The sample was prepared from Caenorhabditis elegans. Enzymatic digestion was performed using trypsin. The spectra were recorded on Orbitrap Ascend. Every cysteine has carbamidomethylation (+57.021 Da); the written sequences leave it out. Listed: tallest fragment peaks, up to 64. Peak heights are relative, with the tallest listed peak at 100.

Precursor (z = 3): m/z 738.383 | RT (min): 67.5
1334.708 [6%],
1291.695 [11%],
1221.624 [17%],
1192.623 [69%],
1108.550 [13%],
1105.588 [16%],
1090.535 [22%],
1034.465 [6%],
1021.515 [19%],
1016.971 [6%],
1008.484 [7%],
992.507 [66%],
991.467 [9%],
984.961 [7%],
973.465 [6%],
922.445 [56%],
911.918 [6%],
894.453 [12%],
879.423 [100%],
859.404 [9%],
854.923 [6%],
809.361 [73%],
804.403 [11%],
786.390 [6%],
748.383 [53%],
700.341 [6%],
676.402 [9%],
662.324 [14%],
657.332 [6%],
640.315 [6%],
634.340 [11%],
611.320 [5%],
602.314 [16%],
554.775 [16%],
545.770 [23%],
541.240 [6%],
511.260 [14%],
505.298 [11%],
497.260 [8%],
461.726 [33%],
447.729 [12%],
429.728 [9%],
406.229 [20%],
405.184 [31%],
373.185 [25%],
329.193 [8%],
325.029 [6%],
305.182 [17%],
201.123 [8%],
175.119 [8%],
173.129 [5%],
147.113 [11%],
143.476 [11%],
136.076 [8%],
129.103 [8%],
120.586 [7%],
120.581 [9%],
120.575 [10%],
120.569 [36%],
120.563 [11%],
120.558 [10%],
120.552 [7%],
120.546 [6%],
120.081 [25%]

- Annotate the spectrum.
  y(1) +K (147.113), y(3) +SA (305.182), y(4) +T (406.229), y(5) +V (505.298), y(6) +E (634.340), y(7) +N (748.383), y(8) +M (879.423), y(9) +L (992.507), y(10) +L (1105.588), y(11) +S (1192.623), y(12) +V (1291.695), b(6) (662.324), b(7) +M[Oxidation] (809.361), b(7)²⁺ (405.184), b(8) +I (922.445), b(8)²⁺ (461.726), b(9) +V (1021.515), b(9)²⁺ (511.260), b(10) +S (1108.550), b(10)²⁺ (554.775), b(11) +L (1221.624), b(11)²⁺ (611.320), b(12) +L (1334.708), b(15)²⁺ +MNE (854.923), y(2)-NH3 (201.123), b(10)-H2O (1090.535), b(10)-H2O²⁺ (545.770), b(11)-H2O²⁺ (602.314), a(2) (129.103), a(8) (894.453), imm(Y) (136.076)

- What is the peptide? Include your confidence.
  {"GVRDYAM[Oxidation]IVSLLMNEVTSAK": 0.99}